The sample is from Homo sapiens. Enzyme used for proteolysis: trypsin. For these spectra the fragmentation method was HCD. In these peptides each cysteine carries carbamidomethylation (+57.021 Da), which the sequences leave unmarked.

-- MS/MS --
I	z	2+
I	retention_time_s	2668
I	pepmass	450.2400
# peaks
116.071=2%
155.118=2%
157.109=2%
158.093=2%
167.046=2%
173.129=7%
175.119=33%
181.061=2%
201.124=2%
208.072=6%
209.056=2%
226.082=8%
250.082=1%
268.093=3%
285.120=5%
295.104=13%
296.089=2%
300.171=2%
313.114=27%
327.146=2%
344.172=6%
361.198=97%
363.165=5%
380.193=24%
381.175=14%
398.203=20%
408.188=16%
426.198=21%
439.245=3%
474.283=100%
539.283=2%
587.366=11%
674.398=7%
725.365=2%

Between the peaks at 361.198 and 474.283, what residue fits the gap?
They sit 113.085 apart, and that matches leucine or isoleucine (L/I) (residue mass 113.084).

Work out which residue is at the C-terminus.
It is arginine (R).

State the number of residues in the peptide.
7 residues in total.

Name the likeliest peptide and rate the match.
1. [-17.0265]-QNSLLWR [high]

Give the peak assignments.
mz,ion
474.283,y3
361.198,y2
175.119,y1
313.114,b3
426.198,b4
398.203,a4
408.188,b4-H2O
295.104,b3-H2O
587.366,y4
226.082,b2
674.398,y5
173.129,int(SL-CO)
344.172,y2-NH3
208.072,b2-H2O
285.120,a3
296.089,b3-NH3
158.093,y1-NH3
201.124,int(SL)
300.171,int(LW)
725.365,b6
209.056,b2-NH3
157.109,y1-H2O
539.283,b5